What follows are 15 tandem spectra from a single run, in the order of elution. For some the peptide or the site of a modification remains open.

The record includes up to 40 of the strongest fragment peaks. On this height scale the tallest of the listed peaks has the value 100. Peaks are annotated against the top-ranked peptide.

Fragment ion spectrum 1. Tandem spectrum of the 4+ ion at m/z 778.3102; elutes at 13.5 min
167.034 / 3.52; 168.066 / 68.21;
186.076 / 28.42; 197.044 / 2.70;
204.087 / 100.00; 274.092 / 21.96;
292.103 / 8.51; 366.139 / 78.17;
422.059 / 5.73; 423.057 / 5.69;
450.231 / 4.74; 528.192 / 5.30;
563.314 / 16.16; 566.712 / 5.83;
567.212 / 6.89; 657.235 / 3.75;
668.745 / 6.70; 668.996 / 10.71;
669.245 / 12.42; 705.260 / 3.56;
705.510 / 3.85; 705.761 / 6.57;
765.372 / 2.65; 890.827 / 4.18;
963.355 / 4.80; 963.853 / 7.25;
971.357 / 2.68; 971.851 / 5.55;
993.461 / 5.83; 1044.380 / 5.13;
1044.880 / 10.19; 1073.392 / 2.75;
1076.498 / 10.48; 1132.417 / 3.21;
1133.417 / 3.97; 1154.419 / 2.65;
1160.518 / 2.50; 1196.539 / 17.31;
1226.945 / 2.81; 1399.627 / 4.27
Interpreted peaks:
168.066	oxonium HexNAc-2H2O
186.076	oxonium HexNAc-H2O
204.087	oxonium HexNAc
274.092	oxonium NeuAc-H2O
292.103	oxonium NeuAc
366.139	oxonium HexHexNAc
450.231	y4
528.192	oxonium Hex2HexNAc
563.314	y5
657.235	oxonium HexHexNAcNeuAc
765.372	y7
993.461	Y0
1196.539	Y1
1399.627	Y2
Possible identities:
- NNSDISSTR plus an N-glycan near 2117 Da; its composition is open (confidence 90%)

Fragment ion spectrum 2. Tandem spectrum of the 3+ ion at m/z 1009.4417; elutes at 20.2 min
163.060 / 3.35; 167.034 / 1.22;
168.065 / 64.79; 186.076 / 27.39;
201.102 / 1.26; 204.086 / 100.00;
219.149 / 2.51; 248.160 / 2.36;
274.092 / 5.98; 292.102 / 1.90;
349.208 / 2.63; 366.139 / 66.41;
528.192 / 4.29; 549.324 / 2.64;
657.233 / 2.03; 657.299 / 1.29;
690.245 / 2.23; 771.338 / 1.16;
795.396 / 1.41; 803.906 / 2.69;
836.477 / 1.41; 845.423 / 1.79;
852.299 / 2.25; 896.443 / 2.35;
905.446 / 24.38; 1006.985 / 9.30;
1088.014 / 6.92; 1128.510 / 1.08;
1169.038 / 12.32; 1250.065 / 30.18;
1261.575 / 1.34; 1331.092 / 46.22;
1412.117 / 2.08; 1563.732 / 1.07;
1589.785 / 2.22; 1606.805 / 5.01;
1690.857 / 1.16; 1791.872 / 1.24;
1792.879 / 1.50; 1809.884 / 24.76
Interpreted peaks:
168.065	oxonium HexNAc-2H2O
186.076	oxonium HexNAc-H2O
204.086	oxonium HexNAc
219.149	a2
248.160	y2
349.208	y3
366.139	oxonium HexHexNAc
528.192	oxonium Hex2HexNAc
549.324	y5
657.299	b6
771.338	b7
803.906	Y0++
836.477	y8
905.446	Y1++
1006.985	Y2++
1088.014	Y3++
1169.038	Y4++
1250.065	Y5++
1606.805	Y0
1809.884	Y1
Possible identities:
- FVEGSHNSTVSLTTK, glycosylated (about 1420 Da of glycan, composition uncertain) (confidence 90%)

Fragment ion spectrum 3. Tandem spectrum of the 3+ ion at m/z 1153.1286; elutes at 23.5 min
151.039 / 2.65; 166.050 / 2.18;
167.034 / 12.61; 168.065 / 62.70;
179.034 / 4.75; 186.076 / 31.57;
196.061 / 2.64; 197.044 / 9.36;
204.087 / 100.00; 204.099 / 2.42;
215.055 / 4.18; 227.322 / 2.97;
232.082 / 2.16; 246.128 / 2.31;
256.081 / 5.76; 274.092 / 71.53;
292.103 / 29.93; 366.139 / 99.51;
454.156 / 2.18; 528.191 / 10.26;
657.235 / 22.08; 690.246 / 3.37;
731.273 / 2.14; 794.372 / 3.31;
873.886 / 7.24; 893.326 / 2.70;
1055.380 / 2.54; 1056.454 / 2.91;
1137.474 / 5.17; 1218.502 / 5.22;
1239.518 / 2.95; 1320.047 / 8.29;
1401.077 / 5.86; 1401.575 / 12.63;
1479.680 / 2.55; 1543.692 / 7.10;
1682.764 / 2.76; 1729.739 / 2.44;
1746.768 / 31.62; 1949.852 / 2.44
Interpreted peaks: -
Possible identities: unknown

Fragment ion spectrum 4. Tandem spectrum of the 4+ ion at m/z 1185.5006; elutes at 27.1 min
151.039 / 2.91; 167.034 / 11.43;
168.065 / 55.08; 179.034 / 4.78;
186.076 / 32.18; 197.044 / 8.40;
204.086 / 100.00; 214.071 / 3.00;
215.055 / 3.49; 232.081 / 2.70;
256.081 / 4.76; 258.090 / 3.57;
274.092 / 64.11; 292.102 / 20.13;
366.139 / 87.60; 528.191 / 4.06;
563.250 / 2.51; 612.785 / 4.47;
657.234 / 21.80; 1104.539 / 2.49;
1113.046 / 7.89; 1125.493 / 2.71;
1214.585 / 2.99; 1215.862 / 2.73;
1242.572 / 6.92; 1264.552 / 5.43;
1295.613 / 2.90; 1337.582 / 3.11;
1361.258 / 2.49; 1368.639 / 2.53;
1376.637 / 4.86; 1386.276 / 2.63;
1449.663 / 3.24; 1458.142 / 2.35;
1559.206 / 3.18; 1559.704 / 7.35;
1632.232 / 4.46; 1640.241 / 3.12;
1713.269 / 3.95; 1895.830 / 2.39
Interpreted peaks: -
Possible identities: unknown

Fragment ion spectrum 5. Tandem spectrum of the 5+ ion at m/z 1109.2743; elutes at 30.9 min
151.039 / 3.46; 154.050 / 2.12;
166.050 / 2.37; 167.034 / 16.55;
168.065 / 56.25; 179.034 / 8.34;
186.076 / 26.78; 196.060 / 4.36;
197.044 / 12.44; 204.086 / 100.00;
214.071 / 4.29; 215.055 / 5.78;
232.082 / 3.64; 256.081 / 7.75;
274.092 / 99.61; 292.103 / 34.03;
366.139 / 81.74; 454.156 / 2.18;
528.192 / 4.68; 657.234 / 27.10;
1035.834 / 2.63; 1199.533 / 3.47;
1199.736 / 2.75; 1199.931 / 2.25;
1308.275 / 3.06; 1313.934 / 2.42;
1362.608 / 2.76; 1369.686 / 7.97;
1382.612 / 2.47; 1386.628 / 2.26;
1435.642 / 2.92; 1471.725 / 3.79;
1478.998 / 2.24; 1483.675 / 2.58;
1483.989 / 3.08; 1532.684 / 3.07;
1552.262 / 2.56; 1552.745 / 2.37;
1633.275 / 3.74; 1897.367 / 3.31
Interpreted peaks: -
Possible identities: no confident match

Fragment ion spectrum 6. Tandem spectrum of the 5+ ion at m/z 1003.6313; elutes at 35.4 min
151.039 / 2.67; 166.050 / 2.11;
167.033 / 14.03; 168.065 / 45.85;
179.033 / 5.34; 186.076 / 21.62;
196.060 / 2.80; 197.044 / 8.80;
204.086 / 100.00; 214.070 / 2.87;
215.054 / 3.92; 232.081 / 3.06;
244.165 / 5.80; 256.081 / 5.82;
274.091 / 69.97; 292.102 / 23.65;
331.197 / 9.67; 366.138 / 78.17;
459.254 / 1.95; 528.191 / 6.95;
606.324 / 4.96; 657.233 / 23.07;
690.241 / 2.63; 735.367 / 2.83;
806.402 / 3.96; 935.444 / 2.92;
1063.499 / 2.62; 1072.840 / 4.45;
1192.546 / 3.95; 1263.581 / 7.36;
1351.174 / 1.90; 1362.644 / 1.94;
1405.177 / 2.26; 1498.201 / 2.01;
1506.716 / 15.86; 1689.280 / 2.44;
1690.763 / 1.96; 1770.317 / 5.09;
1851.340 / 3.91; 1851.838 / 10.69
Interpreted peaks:
168.065	oxonium HexNAc-2H2O
186.076	oxonium HexNAc-H2O
204.086	oxonium HexNAc
244.165	y2
274.091	oxonium NeuAc-H2O
292.102	oxonium NeuAc
331.197	y3
366.138	oxonium HexHexNAc
459.254	y4
528.191	oxonium Hex2HexNAc
606.324	y5
657.233	oxonium HexHexNAcNeuAc
735.367	y6
806.402	y7
935.444	y8
1063.499	y9
1192.546	y10
1263.581	y11
1362.644	y12
1405.177	Y0++
1506.716	Y1++
1689.280	Y3++
1770.317	Y4++
1851.340	Y5++
1851.838	Y5++ iso1
Possible identities:
- LPTQN[Glycan:HexNAc4Hex5NeuAc2]ITFQTESSVAEQEAEFQSPK (confidence 90%)
Modified residues: an N-glycan of composition HexNAc4Hex5NeuAc2 on N5 | Monoisotopic mass: 5013.1178 Da | Residues whose order the peaks leave open: L1-S13, P24-K25

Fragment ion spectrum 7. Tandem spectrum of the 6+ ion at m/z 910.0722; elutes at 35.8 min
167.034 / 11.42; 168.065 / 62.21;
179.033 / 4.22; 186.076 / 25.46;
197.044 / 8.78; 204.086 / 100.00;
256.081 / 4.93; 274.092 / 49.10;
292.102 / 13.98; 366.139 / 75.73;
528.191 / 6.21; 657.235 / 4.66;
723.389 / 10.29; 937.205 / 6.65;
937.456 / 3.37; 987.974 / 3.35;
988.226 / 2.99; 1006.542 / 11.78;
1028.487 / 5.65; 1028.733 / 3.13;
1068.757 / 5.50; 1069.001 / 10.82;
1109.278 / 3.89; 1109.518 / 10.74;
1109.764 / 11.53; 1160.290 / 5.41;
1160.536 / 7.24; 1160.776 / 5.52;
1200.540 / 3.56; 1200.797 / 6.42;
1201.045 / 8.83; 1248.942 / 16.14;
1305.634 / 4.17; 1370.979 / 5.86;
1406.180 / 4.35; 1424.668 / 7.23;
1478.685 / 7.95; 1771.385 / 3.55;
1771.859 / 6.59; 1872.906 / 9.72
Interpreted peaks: -
Possible identities: no peptide assigned

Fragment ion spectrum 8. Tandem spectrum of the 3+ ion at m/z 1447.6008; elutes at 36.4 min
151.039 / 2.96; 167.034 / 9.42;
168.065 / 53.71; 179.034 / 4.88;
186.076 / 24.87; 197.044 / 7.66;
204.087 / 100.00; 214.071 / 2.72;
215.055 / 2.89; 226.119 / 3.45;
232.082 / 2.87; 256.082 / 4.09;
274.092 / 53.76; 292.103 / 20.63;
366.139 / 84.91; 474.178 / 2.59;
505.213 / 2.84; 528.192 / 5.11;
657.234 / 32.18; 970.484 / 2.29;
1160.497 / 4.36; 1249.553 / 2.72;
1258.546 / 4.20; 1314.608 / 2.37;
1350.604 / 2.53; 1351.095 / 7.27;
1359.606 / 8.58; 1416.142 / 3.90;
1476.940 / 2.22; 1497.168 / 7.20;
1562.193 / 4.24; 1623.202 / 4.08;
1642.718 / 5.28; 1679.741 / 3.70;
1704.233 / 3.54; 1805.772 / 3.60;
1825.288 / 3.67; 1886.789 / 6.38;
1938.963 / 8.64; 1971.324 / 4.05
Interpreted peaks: -
Possible identities: no peptide assigned

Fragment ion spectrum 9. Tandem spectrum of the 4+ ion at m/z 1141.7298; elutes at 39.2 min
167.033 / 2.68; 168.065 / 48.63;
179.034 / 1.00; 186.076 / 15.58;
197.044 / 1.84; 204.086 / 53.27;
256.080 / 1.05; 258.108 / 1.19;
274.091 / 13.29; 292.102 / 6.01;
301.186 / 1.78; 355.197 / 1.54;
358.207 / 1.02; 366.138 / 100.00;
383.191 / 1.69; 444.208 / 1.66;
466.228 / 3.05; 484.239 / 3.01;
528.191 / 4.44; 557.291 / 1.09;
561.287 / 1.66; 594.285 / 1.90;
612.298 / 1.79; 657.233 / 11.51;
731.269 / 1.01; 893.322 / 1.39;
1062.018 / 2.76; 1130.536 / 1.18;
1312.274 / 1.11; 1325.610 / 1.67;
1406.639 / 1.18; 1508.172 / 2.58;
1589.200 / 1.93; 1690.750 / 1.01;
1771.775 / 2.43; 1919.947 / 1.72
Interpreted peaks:
168.065	oxonium HexNAc-2H2O
186.076	oxonium HexNAc-H2O
204.086	oxonium HexNAc
258.108	internal-QE
274.091	oxonium NeuAc-H2O
292.102	oxonium NeuAc
358.207	y3
366.138	oxonium HexHexNAc
444.208	b4
528.191	oxonium Hex2HexNAc
557.291	b5
657.233	oxonium HexHexNAcNeuAc
1062.018	Y1++
1325.610	Y4++
1406.639	Y5++
1919.947	Y0
Possible identities:
- SVQEIQATFFYFTPN[Glycan:HexNAc6Hex7NeuAc1]K (confidence 90%)
Modified residues: an N-glycan of composition HexNAc6Hex7NeuAc1 on N15 | Monoisotopic mass: 4562.8879 Da | Residues whose order the peaks leave open: S1-E4, Q6-T13, P14-K16

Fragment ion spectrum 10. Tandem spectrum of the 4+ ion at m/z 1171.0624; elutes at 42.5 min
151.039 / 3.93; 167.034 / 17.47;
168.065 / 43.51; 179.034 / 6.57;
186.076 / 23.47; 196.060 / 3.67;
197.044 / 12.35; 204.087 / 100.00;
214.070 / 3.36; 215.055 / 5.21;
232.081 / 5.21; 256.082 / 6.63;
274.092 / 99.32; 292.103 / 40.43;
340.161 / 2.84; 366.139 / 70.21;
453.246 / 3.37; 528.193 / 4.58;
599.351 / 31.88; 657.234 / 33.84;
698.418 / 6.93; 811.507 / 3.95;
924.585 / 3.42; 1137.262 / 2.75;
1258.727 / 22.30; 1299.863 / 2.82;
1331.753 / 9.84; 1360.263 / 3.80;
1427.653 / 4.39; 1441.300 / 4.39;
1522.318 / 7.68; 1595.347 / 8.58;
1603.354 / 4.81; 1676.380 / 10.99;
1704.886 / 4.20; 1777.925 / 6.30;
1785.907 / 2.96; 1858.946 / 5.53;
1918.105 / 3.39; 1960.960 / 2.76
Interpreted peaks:
168.065	oxonium HexNAc-2H2O
186.076	oxonium HexNAc-H2O
204.087	oxonium HexNAc
274.092	oxonium NeuAc-H2O
292.103	oxonium NeuAc
340.161	internal-PQN
366.139	oxonium HexHexNAc
453.246	internal-PQNL
528.193	oxonium Hex2HexNAc
599.351	y5
657.234	oxonium HexHexNAcNeuAc
698.418	y6
811.507	y7
924.585	y8
1258.727	Y1++
1331.753	Y1+Fuc++
1360.263	Y2++
1441.300	Y3++
1522.318	Y4++
1603.354	Y5++
Possible identities:
- VGQLQLSHNLSLVILVPQNLK carrying about 2368 Da of N-glycan of unsettled composition (confidence 90%)

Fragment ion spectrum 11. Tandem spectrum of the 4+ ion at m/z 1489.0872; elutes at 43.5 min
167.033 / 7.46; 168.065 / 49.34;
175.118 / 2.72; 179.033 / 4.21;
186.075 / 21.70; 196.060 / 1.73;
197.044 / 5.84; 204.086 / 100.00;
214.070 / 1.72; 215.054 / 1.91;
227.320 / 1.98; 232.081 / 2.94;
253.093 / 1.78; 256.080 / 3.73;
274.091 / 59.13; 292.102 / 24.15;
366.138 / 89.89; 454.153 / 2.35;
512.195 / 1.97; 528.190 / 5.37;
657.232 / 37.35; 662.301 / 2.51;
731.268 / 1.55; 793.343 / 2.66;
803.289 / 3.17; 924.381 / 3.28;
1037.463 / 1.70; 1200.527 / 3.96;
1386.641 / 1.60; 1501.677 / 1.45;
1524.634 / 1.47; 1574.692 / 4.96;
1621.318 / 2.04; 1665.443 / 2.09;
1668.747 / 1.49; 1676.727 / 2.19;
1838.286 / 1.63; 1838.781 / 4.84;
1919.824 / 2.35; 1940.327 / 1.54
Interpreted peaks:
168.065	oxonium HexNAc-2H2O
175.118	y1
186.075	oxonium HexNAc-H2O
204.086	oxonium HexNAc
253.093	b2
274.091	oxonium NeuAc-H2O
292.102	oxonium NeuAc
366.138	oxonium HexHexNAc
512.195	oxonium HexHexNAcFuc
528.190	oxonium Hex2HexNAc
657.232	oxonium HexHexNAcNeuAc
662.301	y5
793.343	y6
924.381	y7
1037.463	y8
1200.527	y9
1386.641	y11
1574.692	Y1++
1838.286	Y4++
1838.781	Y4++ iso1
Possible identities:
- DHEN[Glycan:HexNAc5Hex6Fuc1NeuAc3]GTGTNTYAALNSVYLMMNNQMR with an M+1 precursor (confidence 90%)
Modified residues: an N-glycan of composition HexNAc5Hex6Fuc1NeuAc3 on N4 | Monoisotopic mass: 5951.3482 Da | Residues whose order the peaks leave open: D1-H2, E3-N15, S16-V17, N22-M25

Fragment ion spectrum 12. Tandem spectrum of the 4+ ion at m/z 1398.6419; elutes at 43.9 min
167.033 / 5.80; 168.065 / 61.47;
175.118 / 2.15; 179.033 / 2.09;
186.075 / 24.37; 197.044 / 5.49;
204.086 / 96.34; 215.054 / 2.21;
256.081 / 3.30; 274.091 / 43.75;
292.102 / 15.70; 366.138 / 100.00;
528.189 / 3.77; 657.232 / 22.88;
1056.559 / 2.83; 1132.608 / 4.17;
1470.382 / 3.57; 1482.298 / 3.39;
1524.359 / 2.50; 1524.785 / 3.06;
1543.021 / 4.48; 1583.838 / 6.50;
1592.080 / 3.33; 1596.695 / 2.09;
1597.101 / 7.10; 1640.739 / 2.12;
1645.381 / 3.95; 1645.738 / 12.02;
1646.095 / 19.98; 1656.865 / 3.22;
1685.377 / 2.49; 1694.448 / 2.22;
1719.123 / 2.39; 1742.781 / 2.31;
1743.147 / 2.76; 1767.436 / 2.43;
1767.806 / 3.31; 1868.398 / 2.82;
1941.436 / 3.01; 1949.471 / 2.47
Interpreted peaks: -
Possible identities: none found

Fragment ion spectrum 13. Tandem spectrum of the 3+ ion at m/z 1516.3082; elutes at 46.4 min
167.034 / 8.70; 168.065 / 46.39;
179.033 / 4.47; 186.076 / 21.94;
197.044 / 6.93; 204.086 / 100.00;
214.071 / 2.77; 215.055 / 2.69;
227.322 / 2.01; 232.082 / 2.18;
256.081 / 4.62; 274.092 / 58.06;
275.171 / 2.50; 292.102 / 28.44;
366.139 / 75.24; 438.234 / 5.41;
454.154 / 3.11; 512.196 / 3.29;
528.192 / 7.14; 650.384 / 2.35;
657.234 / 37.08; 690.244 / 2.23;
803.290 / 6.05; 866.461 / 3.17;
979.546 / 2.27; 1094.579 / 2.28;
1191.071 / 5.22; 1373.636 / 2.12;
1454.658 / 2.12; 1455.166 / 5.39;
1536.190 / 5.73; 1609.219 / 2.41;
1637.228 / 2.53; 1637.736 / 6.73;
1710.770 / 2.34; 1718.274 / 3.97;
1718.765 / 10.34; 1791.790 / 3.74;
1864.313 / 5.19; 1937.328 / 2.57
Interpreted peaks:
168.065	oxonium HexNAc-2H2O
186.076	oxonium HexNAc-H2O
204.086	oxonium HexNAc
274.092	oxonium NeuAc-H2O
275.171	y3
292.102	oxonium NeuAc
366.139	oxonium HexHexNAc
438.234	y4
512.196	oxonium HexHexNAcFuc
528.192	oxonium Hex2HexNAc
650.384	y6
657.234	oxonium HexHexNAcNeuAc
866.461	y8
979.546	y9
1094.579	y10
1191.071	Y1++
1373.636	Y3++
1454.658	Y4++
1455.166	Y4++ iso1
Possible identities:
- SLTFNETYQDISELVYGAK carrying about 2368 Da of N-glycan of unsettled composition, taking the precursor as the M+1 isotope peak (confidence 90%)

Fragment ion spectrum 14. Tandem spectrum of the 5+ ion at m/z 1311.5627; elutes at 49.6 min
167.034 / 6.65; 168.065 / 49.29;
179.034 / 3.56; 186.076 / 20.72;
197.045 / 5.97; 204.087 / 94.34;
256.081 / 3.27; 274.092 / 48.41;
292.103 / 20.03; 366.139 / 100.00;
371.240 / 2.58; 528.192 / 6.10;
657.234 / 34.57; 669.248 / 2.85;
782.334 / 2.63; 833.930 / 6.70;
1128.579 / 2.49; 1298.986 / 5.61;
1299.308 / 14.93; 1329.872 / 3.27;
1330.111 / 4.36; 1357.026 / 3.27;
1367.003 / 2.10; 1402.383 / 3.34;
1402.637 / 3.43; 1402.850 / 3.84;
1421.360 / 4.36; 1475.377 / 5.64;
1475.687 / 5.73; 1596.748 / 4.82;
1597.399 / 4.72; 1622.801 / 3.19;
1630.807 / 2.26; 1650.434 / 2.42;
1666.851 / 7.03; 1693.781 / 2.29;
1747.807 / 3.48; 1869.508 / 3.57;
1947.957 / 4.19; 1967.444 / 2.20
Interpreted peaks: -
Possible identities: unassigned

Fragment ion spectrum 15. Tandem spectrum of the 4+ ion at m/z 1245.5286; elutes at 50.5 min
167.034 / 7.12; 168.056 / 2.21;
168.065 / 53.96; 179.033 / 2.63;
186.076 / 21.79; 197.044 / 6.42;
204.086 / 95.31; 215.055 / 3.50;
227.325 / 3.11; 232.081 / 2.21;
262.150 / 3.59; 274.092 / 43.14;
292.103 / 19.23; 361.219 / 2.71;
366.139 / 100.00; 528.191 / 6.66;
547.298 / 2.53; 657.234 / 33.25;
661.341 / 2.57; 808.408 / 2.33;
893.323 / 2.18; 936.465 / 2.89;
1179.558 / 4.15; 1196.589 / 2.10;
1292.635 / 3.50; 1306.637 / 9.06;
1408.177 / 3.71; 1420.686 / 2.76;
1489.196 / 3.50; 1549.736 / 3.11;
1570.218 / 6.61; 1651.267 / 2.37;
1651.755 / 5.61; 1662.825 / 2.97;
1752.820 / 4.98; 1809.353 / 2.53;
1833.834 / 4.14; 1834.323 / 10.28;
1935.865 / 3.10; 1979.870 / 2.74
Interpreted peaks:
168.065	oxonium HexNAc-2H2O
186.076	oxonium HexNAc-H2O
204.086	oxonium HexNAc
262.150	y2
274.092	oxonium NeuAc-H2O
292.103	oxonium NeuAc
361.219	y3
366.139	oxonium HexHexNAc
528.191	oxonium Hex2HexNAc
547.298	y4
657.234	oxonium HexHexNAcNeuAc
661.341	y5
808.408	y6
936.465	y7
1179.558	y9
1292.635	y10
1306.637	Y1++
1408.177	Y2++
1420.686	y11
1489.196	Y3++
1549.736	y12
1570.218	Y4++
1662.825	y13
Possible identities:
- MLN[Glycan:HexNAc5Hex6NeuAc2]TSSLLEQLNEQFNWVSR (confidence 90%)
Modified residues: an N-glycan of composition HexNAc5Hex6NeuAc2 on N3 | Monoisotopic mass: 4978.0841 Da | Residues whose order the peaks leave open: M1-L7, N12-E13, S19-R20

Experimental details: The proteins underwent trypsin digestion. The experiment used HCD for fragmentation.